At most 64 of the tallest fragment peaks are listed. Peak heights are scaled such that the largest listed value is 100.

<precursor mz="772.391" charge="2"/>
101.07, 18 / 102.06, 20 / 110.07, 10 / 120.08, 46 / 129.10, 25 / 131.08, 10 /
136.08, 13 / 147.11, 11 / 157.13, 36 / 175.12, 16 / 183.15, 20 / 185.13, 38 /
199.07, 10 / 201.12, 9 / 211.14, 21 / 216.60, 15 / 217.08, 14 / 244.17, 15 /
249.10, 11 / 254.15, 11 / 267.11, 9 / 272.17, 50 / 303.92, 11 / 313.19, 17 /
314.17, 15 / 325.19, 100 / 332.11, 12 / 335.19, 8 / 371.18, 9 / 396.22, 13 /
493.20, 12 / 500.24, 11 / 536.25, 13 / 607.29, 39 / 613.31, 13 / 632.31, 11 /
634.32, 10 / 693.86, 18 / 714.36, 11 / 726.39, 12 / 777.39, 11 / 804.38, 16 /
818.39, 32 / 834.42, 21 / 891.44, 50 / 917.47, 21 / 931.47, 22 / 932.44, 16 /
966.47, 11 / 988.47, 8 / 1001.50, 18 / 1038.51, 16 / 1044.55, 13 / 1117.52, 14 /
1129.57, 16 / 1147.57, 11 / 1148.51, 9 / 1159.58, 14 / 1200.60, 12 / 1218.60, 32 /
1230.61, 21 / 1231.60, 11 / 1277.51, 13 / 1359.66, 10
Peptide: ALEADLLTNMHTSK
Reliability: 99%
Other candidates: none found
Modifications: none
Calculated mass: 1542.7712 Da
Protein match: Neurotensin/neuromedin N (Nts, Q9D3P9)
Observed mass: 1542.767 Da
Marked peaks: 102.06: immonium E | 110.07: immonium H | 129.10: y1-H2O | 147.11: y1 | 157.13: a2 | 185.13: b2 | 314.17: b3 | 335.19: y3 | 500.24: b5 | 818.39: y7 | 931.47: y8 | 1044.55: y9 | 1159.58: y10 | 1230.61: y11 | 1359.66: y12
Likely also present: KGWSESEQSEEFGGGIATMER/3 at m/z 772.35, with 175.12: y1 | 536.25: y4 | 607.29: y5 | 777.39: y7 | 834.42: y8 | 891.44: y9 | 1038.51: y10

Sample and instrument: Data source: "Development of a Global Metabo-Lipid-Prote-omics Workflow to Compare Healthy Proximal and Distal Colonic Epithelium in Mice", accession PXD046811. Organism of origin: Mus musculus. Recorded for this sample: genotype: wild type; health: healthy. The digesting enzyme was trypsin. MS/MS on Q Exactive HF-X, fragmentation by HCD.